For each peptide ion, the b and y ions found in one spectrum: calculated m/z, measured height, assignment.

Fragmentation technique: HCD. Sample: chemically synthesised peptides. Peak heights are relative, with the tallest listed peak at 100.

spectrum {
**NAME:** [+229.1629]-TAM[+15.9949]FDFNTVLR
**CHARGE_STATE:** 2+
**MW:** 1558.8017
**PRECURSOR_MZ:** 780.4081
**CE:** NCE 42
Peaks
175.119=92 y1
288.203=15 y2
331.218=59 b1
387.271=17 y3
402.255=44 b2
488.319=9 y4
549.290=11 b3
602.362=7 y5
696.359=4 b4
749.430=100 y6
811.386=13 b5
864.457=8 y7
958.454=3 b6
1011.526=15 y8
1072.497=2 b7
}

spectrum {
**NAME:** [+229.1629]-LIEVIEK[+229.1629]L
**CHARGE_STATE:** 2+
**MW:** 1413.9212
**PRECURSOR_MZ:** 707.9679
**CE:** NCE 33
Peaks
343.254=100 b1
456.338=62 b2
489.360=49 y2
585.381=67 b3
618.402=41 y3
642.421=96 b7^2+
684.449=53 b4
731.486=56 y4
797.533=28 b5
830.555=45 y5
926.576=33 b6
959.597=59 y6
1072.682=66 y7
}

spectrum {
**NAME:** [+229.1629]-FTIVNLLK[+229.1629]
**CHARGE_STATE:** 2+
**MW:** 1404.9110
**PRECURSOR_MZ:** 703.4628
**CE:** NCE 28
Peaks
376.276=100 y1
377.239=67 b1
478.286=61 b2
489.360=54 y2
591.370=73 b3
602.444=29 y3
690.439=63 b4
716.487=78 y4
804.482=46 b5
815.555=91 y5
917.566=53 b6
928.639=42 y6
1029.687=81 y7
1030.650=72 b7
}

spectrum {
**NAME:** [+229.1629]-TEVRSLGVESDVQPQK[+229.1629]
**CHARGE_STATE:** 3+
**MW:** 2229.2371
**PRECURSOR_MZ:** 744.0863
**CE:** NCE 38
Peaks
301.197=15 y3^2+
331.218=4 b1
358.219=6 b4^2+
376.276=39 y1
401.735=2 b5^2+
458.277=1 b6^2+
460.260=10 b2
486.787=4 b7^2+
504.334=17 y2
536.322=4 b8^2+
559.329=3 b3
600.843=14 b9^2+
601.387=89 y3
644.359=4 b10^2+
701.872=100 b11^2+
715.430=1 b4
729.446=6 y4
751.407=11 b12^2+
802.462=1 b5
815.436=21 b13^2+
828.514=7 y5
885.999=3 y14^2+
1030.573=3 y7
1071.636=1 b8
1200.679=2 b9
1402.738=11 b11
1501.806=2 b12
1629.865=2 b13
}

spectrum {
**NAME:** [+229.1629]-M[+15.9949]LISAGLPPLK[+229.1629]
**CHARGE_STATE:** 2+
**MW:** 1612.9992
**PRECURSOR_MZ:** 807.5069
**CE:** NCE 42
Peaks
376.276=37 y1
377.206=17 b1
427.289=6 y6^2+
489.360=7 y2
490.290=9 b2
586.413=31 y3
603.374=4 b3
683.465=100 y4
690.406=2 b4
761.443=1 b5
796.549=2 y5
818.464=6 b6
853.571=3 y6
924.608=3 y7
931.548=2 b7
1011.640=3 y8
}

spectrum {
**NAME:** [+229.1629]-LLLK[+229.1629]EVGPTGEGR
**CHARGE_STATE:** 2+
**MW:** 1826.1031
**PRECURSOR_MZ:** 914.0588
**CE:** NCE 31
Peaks
175.119=36 y1
232.140=93 y2
343.254=100 b1
361.183=4 y3
418.204=15 y4
456.338=79 b2
519.252=4 y5
569.422=44 b3
577.899=16 b6^2+
606.410=17 b7^2+
616.305=29 y6
629.851=16 y10^2+
654.936=5 b8^2+
673.326=68 y7
686.393=22 y11^2+
705.460=11 b9^2+
733.971=11 b10^2+
742.935=44 y12^2+
772.395=72 y8
798.492=27 b11^2+
827.003=19 b12^2+
901.437=38 y9
}

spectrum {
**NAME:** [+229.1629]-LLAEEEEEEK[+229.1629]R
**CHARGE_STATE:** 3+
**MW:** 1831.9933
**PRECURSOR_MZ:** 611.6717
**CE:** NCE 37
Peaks
175.119=74 y1
266.692=56 y2^2+
331.213=38 y3^2+
343.254=72 b1
395.735=65 y4^2+
456.338=52 b2
460.256=67 y5^2+
524.777=55 y6^2+
527.375=54 b3
532.377=11 y2
589.299=45 y7^2+
653.820=15 y8^2+
656.418=77 b4
661.419=8 y3
689.338=49 y9^2+
745.880=100 y10^2+
785.461=64 b5
790.462=9 y4
829.948=59 b10^2+
914.503=47 b6
919.505=8 y5
1043.546=28 b7
1048.547=10 y6
1172.588=13 b8
1177.590=9 y7
1301.631=12 b9
1306.632=9 y8
1377.670=12 y9
1490.754=5 y10
}

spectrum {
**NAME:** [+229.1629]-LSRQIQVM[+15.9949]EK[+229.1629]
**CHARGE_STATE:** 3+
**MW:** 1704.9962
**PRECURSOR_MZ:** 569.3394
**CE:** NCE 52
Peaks
293.697=96 b3^2+
343.254=100 b1
357.727=55 b4^2+
376.276=97 y1
414.269=20 b5^2+
430.286=79 b2
478.298=59 b6^2+
505.318=55 y2
527.832=7 b7^2+
586.387=84 b3
714.446=9 b4
827.530=11 b5
955.589=12 b6
1330.735=4 b9
}

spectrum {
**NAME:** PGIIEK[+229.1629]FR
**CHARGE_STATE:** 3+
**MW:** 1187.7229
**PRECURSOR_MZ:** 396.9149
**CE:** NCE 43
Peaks
155.081=95 b2
175.119=100 y1
268.166=13 b3
322.187=19 y2
340.226=27 y3^2+
404.748=15 y4^2+
461.290=35 y5^2+
517.832=14 y6^2+
546.342=49 y7^2+
679.445=5 y3
808.488=9 y4
921.572=9 y5
}

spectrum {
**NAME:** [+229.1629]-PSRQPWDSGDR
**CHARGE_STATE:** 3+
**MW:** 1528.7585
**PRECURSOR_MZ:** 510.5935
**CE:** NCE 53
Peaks
175.119=100 y1
285.682=17 b3^2+
290.146=4 y2
347.167=6 y3
349.711=4 b4^2+
414.255=17 b2
434.199=67 y4
548.790=4 b7^2+
549.226=12 y5
570.356=16 b3
735.306=6 y6
832.358=7 y7
}

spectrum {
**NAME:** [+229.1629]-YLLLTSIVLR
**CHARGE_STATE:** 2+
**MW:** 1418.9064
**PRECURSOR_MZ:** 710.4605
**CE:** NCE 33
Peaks
175.119=100 y1
393.234=81 b1
506.318=52 b2
587.388=18 y5
619.402=64 b3
688.435=74 y6
732.486=43 b4
801.519=46 y7
914.603=52 y8
920.565=66 b6
1027.687=86 y9
1033.650=27 b7
1132.718=43 b8
}

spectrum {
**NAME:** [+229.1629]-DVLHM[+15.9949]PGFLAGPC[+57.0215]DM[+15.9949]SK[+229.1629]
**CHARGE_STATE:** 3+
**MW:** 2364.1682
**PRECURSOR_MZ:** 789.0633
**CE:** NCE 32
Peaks
345.197=16 b1
347.708=100 b4^2+
376.276=28 y1
421.226=100 b5^2+
443.204=5 y5^2+
444.266=28 b2
463.308=36 y2
469.752=4 b6^2+
491.730=43 y6^2+
498.263=57 b7^2+
520.241=20 y7^2+
555.760=4 y8^2+
557.350=86 b3
571.797=64 b8^2+
610.343=21 y3
612.302=2 y9^2+
628.339=27 b9^2+
663.858=12 b10^2+
692.368=6 b11^2+
694.409=87 b4
725.370=17 y4
762.873=7 y12^2+
841.444=49 b5
878.423=1 b14^2+
885.401=10 y5
982.453=21 y6
995.518=1 b7
1039.475=34 y7
1110.512=22 y8
1142.587=3 b8
1223.596=5 y9
1255.671=2 b9
1326.708=2 b10
1370.665=2 y10
1383.729=2 b11
1427.686=1 y11
1524.739=4 y12
}

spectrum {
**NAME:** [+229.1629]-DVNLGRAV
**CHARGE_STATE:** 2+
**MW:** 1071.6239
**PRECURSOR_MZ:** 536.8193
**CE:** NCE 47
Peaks
118.086=15 y1
189.123=12 y2
345.197=71 b1
402.246=9 y4
442.761=7 b6^2+
444.266=46 b2
515.330=8 y5
558.308=100 b3
629.373=24 y6
671.393=18 b4
728.441=51 y7
}

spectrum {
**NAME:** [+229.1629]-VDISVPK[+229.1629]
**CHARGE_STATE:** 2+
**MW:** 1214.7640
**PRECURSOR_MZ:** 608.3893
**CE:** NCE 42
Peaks
329.239=17 b1
376.276=11 y1
444.266=63 b2
473.328=100 y2
557.350=15 b3
572.397=7 y3
644.382=45 b4
659.429=16 y4
743.450=18 b5
772.513=14 y5
887.540=6 y6
}